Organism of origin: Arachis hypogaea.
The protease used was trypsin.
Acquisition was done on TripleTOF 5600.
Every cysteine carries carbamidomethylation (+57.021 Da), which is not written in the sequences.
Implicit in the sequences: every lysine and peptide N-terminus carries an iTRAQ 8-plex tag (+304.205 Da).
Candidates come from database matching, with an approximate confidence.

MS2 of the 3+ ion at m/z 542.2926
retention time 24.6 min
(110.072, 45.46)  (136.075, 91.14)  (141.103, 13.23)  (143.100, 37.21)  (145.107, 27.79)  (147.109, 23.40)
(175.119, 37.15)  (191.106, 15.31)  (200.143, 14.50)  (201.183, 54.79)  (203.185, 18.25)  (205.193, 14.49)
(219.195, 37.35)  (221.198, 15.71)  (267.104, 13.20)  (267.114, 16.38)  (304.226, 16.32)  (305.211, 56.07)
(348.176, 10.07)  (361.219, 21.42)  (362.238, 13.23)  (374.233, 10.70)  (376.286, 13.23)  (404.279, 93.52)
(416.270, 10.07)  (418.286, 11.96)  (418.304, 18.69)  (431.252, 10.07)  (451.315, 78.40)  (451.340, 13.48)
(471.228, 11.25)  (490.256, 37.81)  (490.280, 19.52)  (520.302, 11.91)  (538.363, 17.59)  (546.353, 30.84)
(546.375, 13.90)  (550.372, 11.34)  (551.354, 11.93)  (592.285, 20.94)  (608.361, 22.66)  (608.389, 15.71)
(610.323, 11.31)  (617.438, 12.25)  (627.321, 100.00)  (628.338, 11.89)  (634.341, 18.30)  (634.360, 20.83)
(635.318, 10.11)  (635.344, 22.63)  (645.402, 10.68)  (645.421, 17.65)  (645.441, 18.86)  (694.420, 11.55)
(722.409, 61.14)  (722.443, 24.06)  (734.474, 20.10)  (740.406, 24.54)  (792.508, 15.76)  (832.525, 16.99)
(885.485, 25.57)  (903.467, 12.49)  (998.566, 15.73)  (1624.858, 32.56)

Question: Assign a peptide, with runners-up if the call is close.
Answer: VFGNYLHEVSR (90%)

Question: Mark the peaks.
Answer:
imm. H	110.072
imm. Y	136.075
y(1)	175.119
tag ion	305.211
y(3)	361.219
a(1)	376.286
b(1)	404.279
y(4)	490.256
b(2)	551.354
b(3)	608.361
y(5)	627.321
a(4)	694.420
b(4)	722.409
y(6)	740.406
b(5)	885.485
y(7)	903.467
b(6)	998.566